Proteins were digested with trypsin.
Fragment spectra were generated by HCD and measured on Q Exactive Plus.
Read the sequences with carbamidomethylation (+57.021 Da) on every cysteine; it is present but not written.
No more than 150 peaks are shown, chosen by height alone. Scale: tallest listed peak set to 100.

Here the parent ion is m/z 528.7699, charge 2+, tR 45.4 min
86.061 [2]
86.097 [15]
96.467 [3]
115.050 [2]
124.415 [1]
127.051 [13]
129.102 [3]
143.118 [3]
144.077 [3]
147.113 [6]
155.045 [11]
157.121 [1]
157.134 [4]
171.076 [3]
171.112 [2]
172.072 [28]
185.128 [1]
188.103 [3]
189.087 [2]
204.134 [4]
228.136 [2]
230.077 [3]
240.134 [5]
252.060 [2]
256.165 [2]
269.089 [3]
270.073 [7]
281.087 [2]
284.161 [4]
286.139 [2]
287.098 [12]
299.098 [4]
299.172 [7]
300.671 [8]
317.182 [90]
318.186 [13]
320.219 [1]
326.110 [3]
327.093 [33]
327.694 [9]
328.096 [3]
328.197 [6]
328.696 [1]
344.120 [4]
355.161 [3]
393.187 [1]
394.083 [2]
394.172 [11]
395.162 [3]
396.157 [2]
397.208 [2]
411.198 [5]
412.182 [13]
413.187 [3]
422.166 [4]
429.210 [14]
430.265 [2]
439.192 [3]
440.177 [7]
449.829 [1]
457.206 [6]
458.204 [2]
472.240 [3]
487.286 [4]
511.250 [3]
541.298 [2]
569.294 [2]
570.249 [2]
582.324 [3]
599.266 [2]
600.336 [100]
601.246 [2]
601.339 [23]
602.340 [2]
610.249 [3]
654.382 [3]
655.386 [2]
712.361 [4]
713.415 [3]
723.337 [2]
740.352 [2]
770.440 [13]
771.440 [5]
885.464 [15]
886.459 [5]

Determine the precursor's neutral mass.
1055.525 Da, which is the difference m/z − 1.00728 multiplied by 2.

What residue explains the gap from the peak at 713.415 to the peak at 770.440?
The interval measures 57.025 and matches glycine (G), residue mass 57.021.

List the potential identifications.
GNDGLP[+15.9949]GLP[+15.9949]GK (0.90)

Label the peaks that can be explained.
m/z 86.097: immonium L/I
m/z 129.102: y1-H2O
m/z 143.118: internal GL-CO
m/z 144.077: a2
m/z 147.113: y1
m/z 155.045: b2-NH3
m/z 171.076: internal P[+15.9949]G
m/z 171.112: internal GL
m/z 172.072: b2
m/z 204.134: y2
m/z 230.077: internal ND
m/z 269.089: b3-H2O
m/z 270.073: b3-NH3
m/z 284.161: internal GLP[+15.9949]
m/z 286.139: internal DGL
m/z 287.098: b3
m/z 299.172: y3-H2O
m/z 300.671: y6(2+)
m/z 317.182: y3
m/z 318.186: y3 iso1
m/z 326.110: b4-H2O
m/z 327.093: b4-NH3
m/z 328.096: b4-NH3 iso1
m/z 344.120: b4
m/z 397.208: internal P[+15.9949]GLP[+15.9949]
m/z 429.210: a5
m/z 430.265: y4
m/z 439.192: b5-H2O
m/z 440.177: b5-NH3
m/z 457.206: b5
m/z 487.286: y5
m/z 570.249: b6
m/z 600.336: y6
m/z 601.339: y6 iso1
m/z 602.340: y6 iso2
m/z 610.249: b7-NH3
m/z 712.361: a8
m/z 713.415: y7
m/z 723.337: b8-NH3
m/z 740.352: b8
m/z 770.440: y8
m/z 771.440: y8 iso1
m/z 885.464: y9

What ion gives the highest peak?
You are looking at y6 at m/z 600.336, which corresponds to the last 6 residues (PGLPGK), charge 1+.

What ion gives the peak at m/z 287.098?
The annotation at m/z 287.098 is b3, which stands for the first 3 residues (GND), charge 1+.